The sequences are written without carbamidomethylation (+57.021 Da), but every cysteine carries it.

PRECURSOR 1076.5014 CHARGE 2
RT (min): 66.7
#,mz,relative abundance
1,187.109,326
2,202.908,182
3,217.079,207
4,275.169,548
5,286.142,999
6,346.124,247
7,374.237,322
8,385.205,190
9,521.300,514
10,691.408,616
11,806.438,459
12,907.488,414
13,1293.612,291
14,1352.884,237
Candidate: GLDVTDEEGDDVTN[Deamidated]GIFVGAK, 0.90
Molecular formula: C91H142N22O38
Calculated monoisotopic mass: 2150.9855 Da
Matched intensity: 87%
Bond coverage: 9 of 20
Protein match: Non-heme iron-containing ferritin (SPD_1402, A0A0H2ZMB7)
Position in protein: 132-152
Annotation:
217.08 → internal-TD
275.17 → y3
286.14 → b3
346.12 → internal-TDE
374.24 → y4
385.21 → b4
521.30 → y5
691.41 → y7
806.44 → y8
907.49 → y9
1293.61 → y13

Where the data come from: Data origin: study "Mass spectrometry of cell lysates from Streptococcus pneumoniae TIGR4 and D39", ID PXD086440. The study's record names Streptococcus pneumoniae TIGR4 and Streptococcus pneumoniae D39. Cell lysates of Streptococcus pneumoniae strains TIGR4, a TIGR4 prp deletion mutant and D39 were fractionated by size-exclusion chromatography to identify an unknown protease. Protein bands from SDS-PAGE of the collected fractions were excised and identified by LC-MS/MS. The sample: strain: D39; genotype: wild type; material: cell lysate; extract: size-exclusion fractions 4-5, >10 kDa, SDS-PAGE band. The peptides result from digestion with trypsin. Acquisition was done on Q Exactive HF.